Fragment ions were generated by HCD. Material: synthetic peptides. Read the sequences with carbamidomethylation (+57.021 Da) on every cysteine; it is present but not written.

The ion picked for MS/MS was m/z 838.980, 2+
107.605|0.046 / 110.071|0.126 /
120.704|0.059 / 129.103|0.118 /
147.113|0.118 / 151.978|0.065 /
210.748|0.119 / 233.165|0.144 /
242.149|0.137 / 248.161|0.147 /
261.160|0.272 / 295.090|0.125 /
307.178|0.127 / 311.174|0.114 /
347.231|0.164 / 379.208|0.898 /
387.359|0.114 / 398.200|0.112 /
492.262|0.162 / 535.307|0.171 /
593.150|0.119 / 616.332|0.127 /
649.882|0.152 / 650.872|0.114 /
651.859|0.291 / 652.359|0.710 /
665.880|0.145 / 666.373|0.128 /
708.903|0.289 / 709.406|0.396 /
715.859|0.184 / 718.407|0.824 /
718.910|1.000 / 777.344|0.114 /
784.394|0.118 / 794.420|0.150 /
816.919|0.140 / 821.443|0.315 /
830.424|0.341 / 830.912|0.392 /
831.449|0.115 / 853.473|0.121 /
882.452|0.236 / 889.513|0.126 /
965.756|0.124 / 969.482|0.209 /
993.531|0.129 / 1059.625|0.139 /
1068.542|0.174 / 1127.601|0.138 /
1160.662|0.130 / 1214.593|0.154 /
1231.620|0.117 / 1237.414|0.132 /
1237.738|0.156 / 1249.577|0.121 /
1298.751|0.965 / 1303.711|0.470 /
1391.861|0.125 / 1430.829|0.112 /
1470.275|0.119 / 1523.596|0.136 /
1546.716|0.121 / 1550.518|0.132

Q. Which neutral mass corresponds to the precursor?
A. 1675.945 Da; that is (m/z − 1.00728) times 2.

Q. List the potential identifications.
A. LQHPNVVCLLGVVTK - 99%

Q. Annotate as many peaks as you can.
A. 110.071 = immonium H; 129.103 = y1-H2O; 147.113 = y1; 242.149 = b2; 248.161 = y2; 311.174 = int(PNV); 347.231 = y3; 379.208 = b3; 616.332 = b11++; 649.882 = y12++; 665.880 = b12++; 709.406 = y13-H2O++; 718.407 = y13++; 718.910 = y13++ M+1; 889.513 = y8; 1298.751 = y12

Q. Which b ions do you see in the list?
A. b2, b3, b11 and b12.